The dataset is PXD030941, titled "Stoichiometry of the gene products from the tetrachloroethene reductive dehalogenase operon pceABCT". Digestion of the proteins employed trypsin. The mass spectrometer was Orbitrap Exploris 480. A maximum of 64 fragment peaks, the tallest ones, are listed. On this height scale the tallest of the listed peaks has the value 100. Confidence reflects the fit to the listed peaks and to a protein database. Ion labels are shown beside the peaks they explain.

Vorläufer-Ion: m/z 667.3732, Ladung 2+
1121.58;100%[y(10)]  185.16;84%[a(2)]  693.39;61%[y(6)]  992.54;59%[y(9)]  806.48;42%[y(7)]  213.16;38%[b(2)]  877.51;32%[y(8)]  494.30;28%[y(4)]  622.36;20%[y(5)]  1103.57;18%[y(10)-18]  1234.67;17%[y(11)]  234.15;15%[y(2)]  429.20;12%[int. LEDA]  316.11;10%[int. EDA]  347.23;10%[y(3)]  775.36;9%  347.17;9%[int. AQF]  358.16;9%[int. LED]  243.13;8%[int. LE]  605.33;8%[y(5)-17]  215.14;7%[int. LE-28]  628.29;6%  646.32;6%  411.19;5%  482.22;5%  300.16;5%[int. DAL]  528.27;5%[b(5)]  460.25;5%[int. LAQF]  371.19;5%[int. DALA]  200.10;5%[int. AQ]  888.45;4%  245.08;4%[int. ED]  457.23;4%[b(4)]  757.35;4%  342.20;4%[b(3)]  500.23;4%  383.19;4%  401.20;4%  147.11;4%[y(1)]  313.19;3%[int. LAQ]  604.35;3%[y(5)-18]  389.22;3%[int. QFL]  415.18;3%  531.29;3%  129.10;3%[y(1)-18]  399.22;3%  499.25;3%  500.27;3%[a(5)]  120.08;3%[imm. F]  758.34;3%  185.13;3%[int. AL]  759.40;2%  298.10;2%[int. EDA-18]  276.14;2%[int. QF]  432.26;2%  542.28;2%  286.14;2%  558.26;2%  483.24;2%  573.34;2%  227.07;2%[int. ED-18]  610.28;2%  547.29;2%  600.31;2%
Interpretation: VLEDALAQFLSK
Posterior probability: 99%
Elemental formula: C61H100N14O19
Intensity explained: 88%
Measured neutral mass: 1332.732 Da
Order not fixed by the main ion series: none